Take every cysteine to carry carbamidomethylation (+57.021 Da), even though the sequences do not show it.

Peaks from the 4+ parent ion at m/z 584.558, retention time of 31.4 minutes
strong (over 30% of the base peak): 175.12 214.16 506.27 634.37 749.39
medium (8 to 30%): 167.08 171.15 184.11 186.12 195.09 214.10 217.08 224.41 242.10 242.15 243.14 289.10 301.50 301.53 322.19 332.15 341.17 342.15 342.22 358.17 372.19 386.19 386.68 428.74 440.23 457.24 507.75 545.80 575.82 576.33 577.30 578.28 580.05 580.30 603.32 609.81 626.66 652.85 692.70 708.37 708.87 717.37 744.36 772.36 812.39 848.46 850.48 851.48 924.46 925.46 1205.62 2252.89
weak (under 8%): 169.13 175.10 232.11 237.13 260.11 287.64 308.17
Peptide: QMVVHGHIEVN[Deamidated]GGKVDKPSFR - 0.99
Mods: deamidation on N11 | Share of listed intensity explained: 66% | Bonds covered: 12 of 20 | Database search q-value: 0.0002 | Taxon: Streptomyces peucetius | Precursor neutral mass: 2334.203 Da
What each peak is: y1+ = 175.12, y2+ = 322.19, y4+ = 506.27, y5+ = 634.37, y6+ = 749.39, y7+ = 848.46, y10++ = 545.80, y11+ = 1205.62, y11++ = 603.32, y12++ = 652.85, y13++ = 717.37, y17+++ = 626.66, y19+++ = 692.70, b2+ = 260.11, b8+++ = 301.50, y13-H2O++ = 708.37, y13-NH3++ = 708.87, b2-H2O+ = 242.10, b3-H2O+ = 341.17, b3-NH3+ = 342.15, b4-H2O+ = 440.23, b5-H2O+ = 577.30, b5-NH3+ = 578.28, b7-NH3+ = 772.36, b7-H2O++ = 386.19, b7-NH3++ = 386.68, b9-NH3++ = 507.75, a2+ = 232.11, p-H2O++++ = 580.05, p-NH3++++ = 580.30, int. GK = 186.12, int. HG = 195.09, int. VH = 237.13, int. IE = 243.14, int. GHI = 308.17, int. HGH = 332.15, int. GGKV = 342.22, int. N[Deamidated]GGK = 358.17

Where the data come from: Sample origin: Streptomyces peucetius subsp. caesius. Digested with trypsin. Fragmentation by HCD; spectra measured on Q Exactive HF.